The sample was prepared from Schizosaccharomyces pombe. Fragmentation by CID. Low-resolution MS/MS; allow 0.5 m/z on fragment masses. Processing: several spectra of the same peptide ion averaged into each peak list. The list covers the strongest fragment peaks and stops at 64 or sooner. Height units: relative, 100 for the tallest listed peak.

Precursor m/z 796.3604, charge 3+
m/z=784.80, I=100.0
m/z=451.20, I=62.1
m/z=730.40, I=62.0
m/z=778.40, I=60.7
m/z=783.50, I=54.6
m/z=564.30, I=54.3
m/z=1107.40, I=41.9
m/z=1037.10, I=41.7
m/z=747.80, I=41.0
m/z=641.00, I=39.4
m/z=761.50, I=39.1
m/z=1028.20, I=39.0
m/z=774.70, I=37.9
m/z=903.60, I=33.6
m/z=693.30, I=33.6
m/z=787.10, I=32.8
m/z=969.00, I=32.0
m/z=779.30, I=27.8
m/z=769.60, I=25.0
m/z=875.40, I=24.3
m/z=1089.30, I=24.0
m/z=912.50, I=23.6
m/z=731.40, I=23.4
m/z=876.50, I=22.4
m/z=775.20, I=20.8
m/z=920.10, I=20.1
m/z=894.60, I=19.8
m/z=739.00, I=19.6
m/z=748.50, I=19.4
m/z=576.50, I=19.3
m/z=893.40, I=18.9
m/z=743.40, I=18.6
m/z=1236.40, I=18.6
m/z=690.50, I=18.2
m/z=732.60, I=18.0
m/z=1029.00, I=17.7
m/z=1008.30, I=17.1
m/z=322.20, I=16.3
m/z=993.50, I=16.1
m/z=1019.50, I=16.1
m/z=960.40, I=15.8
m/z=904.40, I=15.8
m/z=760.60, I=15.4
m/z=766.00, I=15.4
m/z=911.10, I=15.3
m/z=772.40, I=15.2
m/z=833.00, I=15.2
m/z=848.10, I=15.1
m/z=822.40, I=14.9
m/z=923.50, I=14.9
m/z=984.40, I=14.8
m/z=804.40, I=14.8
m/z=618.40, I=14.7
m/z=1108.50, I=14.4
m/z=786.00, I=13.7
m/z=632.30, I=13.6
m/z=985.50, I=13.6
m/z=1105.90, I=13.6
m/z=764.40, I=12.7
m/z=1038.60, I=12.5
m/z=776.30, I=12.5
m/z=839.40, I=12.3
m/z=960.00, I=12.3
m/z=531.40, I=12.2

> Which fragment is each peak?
{"y2 +M(ox)R": 322.20, "y3 +E": 451.20, "y4 +I": 564.30, "y5 +E": 693.30, "y7 +ET": 923.50, "y10++ +ENN": 641.00, "y11++ +V": 690.50, "y12++ +D": 747.80, "y13++ +A": 783.50, "y14++ +V": 833.00, "y16++ +SS": 920.10, "y17++ +F": 993.50, "y18++ +S": 1037.10, "b9": 822.40, "b10 +A": 893.40, "b17++": 848.10, "b18++ +E": 912.50, "b19++ +I": 969.00, "b9-H2O": 804.40, "b10-H2O": 875.40, "b18-H2O++": 903.60, "b19-H2O++": 960.00, "b21++ or b12": 1107.40}

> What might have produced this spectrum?
GTGVSFSSVADVENNETEIEM(ox)R
Estimated probability: 99%